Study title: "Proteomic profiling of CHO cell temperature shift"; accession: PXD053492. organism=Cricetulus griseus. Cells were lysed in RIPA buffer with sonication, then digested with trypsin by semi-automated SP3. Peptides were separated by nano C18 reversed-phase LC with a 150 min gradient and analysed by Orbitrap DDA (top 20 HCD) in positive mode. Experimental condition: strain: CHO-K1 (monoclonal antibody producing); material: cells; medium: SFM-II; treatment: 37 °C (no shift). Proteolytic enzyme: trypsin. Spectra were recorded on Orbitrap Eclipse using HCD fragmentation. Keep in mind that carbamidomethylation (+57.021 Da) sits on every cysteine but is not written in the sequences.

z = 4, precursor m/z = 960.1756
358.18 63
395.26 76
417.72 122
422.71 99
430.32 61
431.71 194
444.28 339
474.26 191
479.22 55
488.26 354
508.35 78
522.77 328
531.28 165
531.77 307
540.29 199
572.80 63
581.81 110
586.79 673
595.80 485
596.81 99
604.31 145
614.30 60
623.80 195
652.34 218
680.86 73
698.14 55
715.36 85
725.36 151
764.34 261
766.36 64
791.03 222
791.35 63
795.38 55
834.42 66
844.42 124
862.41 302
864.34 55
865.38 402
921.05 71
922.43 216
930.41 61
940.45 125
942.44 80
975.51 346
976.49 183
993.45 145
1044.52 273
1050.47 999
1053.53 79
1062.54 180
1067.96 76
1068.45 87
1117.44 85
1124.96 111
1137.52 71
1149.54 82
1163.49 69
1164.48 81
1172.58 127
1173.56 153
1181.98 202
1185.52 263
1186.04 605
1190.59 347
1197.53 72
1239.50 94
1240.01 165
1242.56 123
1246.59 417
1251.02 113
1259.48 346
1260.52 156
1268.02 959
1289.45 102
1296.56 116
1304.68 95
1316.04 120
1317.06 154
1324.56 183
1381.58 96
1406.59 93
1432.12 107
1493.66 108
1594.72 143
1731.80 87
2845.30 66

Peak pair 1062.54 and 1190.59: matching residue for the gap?
The observed gap, 128.05, agrees with the residue mass of glutamine (Q), 128.06.

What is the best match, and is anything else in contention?
IHPHETFLSQIGDNNCDQHTSCPVGQTCCPSLK [almost certain, 99%]

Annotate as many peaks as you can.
[(358.18, "b6 2+"), (422.71, "b7-H2O 2+"), (431.71, "b7 2+"), (444.28, "y4"), (488.26, "b8 2+"), (522.77, "b9-H2O 2+"), (531.77, "b9 2+"), (586.79, "b10-H2O 2+"), (595.80, "b10 2+"), (604.31, "y5"), (614.30, "b5"), (623.80, "y11 2+"), (652.34, "b11 2+"), (680.86, "b12 2+"), (715.36, "b6"), (725.36, "internal-PHETFL"), (764.34, "y6"), (795.38, "b14 2+"), (834.42, "a7"), (844.42, "b7-H2O"), (862.41, "b7"), (865.38, "y7"), (930.41, "y16 2+"), (975.51, "b8"), (993.45, "y8"), (1044.52, "b9-H2O"), (1050.47, "y9"), (1062.54, "b9"), (1067.96, "y18 2+"), (1124.96, "y19 2+"), (1149.54, "y10"), (1164.48, "b30 3+"), (1172.58, "b10-H2O"), (1173.56, "b10-NH3"), (1181.98, "y20 2+"), (1190.59, "b10"), (1239.50, "y21 2+"), (1240.01, "y21 2+ isotope"), (1246.59, "y11"), (1259.48, "y22-NH3 2+"), (1268.02, "y22 2+"), (1296.56, "b22 2+"), (1316.04, "y23-NH3 2+"), (1324.56, "y23 2+"), (1432.12, "y25 2+"), (1493.66, "y13"), (1594.72, "y14")]

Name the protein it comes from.
Progranulin (Grn, A0A8C2QF35), residues 443 to 475.